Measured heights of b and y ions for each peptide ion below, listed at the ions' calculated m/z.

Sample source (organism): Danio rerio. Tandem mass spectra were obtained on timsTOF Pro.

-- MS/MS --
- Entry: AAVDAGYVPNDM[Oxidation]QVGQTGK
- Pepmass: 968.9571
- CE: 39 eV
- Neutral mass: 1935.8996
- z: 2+
peak_mz,Abundance [%],Annotation
305.182,47,y3+
357.177,27,b4+
428.214,62,b5+
433.241,32,y4+
485.235,86,b6+
490.262,73,y5+
589.330,30,y6+
648.299,91,b7+
717.389,16,y7+
747.367,100,b8+
844.420,8,b9+
864.424,8,y8+
958.463,43,b10+
979.451,11,y9+
1093.494,33,y10+
1190.547,27,y11+
1348.584,15,b13+

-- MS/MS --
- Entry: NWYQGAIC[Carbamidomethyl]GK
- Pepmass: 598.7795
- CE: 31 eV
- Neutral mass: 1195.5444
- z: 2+
peak_mz,Abundance [%],Annotation
301.130,77,b2+
364.165,55,y3+
464.193,7,b3+
477.249,64,y4+
548.286,19,y5+
592.251,33,b4+
605.308,100,y6+
649.273,33,b5+
720.310,34,b6+
733.366,28,y7+
896.429,7,y8+
1082.509,7,y9+

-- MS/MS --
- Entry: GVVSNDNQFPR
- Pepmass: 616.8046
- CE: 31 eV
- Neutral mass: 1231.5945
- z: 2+
peak_mz,Abundance [%],Annotation
256.166,100,b3+
272.172,49,y2+
343.198,13,b4+
419.240,13,y3+
547.299,14,y4+
572.267,32,b6+
661.342,35,y5+
776.369,52,y6+
890.411,58,y7+
961.437,29,b9+
977.444,45,y8+
1058.490,36,b10+
1076.512,71,y9+

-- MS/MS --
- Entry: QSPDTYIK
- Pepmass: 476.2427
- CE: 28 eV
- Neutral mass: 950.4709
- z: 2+
peak_mz,Abundance [%],Annotation
260.197,66,y2+
423.260,80,y3+
524.308,69,y4+
639.335,66,y5+
736.388,100,y6+
805.373,28,b7+
823.420,97,y7+

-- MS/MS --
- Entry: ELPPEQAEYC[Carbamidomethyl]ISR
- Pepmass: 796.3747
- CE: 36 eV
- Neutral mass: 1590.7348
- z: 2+
peak_mz,Abundance [%],Annotation
243.134,47,b2+
262.151,100,y2+
340.187,33,b3+
375.235,40,y3+
535.266,69,y4+
694.341,95,b6+
698.329,18,y5+
765.378,60,b7+
827.372,84,y6+
898.409,65,y7+
1026.467,16,y8+
1057.484,16,b9+
1155.510,20,y9+
1252.563,22,y10+

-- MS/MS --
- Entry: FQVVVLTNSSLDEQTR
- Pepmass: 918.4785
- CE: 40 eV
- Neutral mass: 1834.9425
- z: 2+
peak_mz,Abundance [%],Annotation
276.134,76,b2+
375.203,63,b3+
404.225,100,y3+
474.271,80,b4+
533.268,52,y4+
573.340,28,b5+
648.295,16,y5+
686.424,59,b6+
761.379,77,y6+
787.471,87,b7+
848.411,12,y7+
901.514,15,b8+
935.443,12,y8+
988.546,12,b9+
1049.486,49,y9+
1150.533,75,y10+
1188.662,24,b11+
1263.618,53,y11+
1362.686,57,y12+
1461.754,12,y13+
1560.823,17,y14+

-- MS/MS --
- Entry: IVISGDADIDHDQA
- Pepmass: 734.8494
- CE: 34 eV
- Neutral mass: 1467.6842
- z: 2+
peak_mz,Abundance [%],Annotation
213.160,38,b2+
326.244,70,b3+
413.276,73,b4+
470.199,100,y4+
470.297,64,b5+
585.226,24,y5+
585.324,32,b6+
656.361,48,b7+
698.310,14,y6+
771.388,64,b8+
813.337,14,y7+
884.374,68,y8+
999.401,17,y9+
1056.423,39,y10+
1143.455,32,y11+
1256.539,48,y12+

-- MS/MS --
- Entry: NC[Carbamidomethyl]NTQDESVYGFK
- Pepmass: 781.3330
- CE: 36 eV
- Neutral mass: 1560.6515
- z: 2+
peak_mz,Abundance [%],Annotation
275.081,60,b2+
294.181,51,y2+
351.203,100,y3+
389.124,33,b3+
490.171,33,b4+
514.266,67,y4+
613.334,36,y5+
618.230,79,b5+
700.366,65,y6+
829.409,27,y7+
862.300,31,b7+
944.436,49,y8+
1048.400,17,b9+
1072.495,12,y9+
1173.542,36,y10+
1287.585,50,y11+

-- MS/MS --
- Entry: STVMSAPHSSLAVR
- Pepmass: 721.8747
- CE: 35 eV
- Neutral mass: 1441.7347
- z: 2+
peak_mz,Abundance [%],Annotation
274.187,100,y2+
288.155,63,b3+
345.224,72,y3+
419.196,78,b4+
458.309,42,y4+
506.228,87,b5+
545.341,71,y5+
577.265,32,b6+
632.373,68,y6+
769.432,11,y7+
811.377,28,b8+
866.484,73,y8+
898.409,11,b9+
937.521,82,y9+
1024.553,42,y10+
1098.525,11,b11+
1155.594,34,y11+
1254.662,23,y12+
1268.630,30,b13+

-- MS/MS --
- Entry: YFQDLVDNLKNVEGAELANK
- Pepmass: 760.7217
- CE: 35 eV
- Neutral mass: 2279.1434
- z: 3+
peak_mz,Abundance [%],Annotation
261.156,46,y2+
311.139,72,b2+
332.193,15,y3+
574.320,38,y5+
645.357,30,y6+
700.381,100,y13++
702.378,79,y7+
757.894,47,y14++
807.428,25,y15++
831.421,51,y8+
863.970,56,y16++
921.484,80,y17++
930.489,52,y9+
985.513,37,y18++
1044.532,26,y10+
1059.047,47,y19++
1108.531,30,b9+
1172.627,12,y11+

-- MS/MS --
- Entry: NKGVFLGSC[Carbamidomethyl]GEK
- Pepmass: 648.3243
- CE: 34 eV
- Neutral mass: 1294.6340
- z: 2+
peak_mz,Abundance [%],Annotation
300.167,76,b3+
333.177,54,y3+
399.235,100,b4+
493.208,30,y4+
546.303,68,b5+
580.240,16,y5+
637.261,71,y6+
659.388,63,b6+
716.409,11,b7+
750.345,65,y7+
897.413,24,y8+
996.482,35,y9+
1053.503,59,y10+
1149.536,32,b11+

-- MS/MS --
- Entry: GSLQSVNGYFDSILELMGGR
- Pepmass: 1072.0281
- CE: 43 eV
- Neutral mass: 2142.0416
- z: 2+
peak_mz,Abundance [%],Annotation
289.162,85,y3+
386.203,68,b4+
420.202,60,y4+
473.235,100,b5+
533.286,67,y5+
572.304,78,b6+
662.329,73,y6+
686.347,63,b7+
743.368,43,b8+
775.413,35,y7+
888.497,15,y8+
906.432,48,b9+
975.529,45,y9+
1053.500,20,b10+
1090.556,80,y10+
1168.527,15,b11+
1237.625,17,y11+
1255.559,17,b12+
1368.643,20,b13+
1400.688,48,y12+
1457.709,15,y13+
1670.821,47,y15+